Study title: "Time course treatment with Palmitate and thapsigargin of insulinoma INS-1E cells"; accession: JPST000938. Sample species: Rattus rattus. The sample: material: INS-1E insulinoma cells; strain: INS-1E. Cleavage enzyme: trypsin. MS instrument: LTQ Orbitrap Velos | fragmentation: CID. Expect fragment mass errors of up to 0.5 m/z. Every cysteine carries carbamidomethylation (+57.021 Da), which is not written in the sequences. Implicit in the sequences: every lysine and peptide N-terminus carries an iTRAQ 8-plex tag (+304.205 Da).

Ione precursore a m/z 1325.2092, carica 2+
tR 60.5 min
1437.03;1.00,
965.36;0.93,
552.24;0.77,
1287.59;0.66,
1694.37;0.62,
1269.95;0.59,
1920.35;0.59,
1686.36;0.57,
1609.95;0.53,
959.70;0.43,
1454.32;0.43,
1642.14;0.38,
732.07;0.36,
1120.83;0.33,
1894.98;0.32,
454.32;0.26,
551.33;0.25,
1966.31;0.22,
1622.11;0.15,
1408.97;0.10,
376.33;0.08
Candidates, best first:
#1 ALQLLDEVLHTM(+15.99)PIADPQPLD (90%)
Share of listed intensity explained: 39%
Bond coverage: 6 of 20
Protein: Mothers against decapentaplegic homolog 4 (Smad4, O70437)
Residues: 532-552
Neutral mass: 2648.404 Da
Order taken from the database: L2-L4, L5-H10, T11-M12, P13-I14, D16-D21
Peak identities:
mz,ion
376.33,b1
454.32,y4-H2O
551.33,y5-H2O
965.36,y9
1408.97,a10
1437.03,b10
1894.98,b14
1920.35,y17
1966.31,b15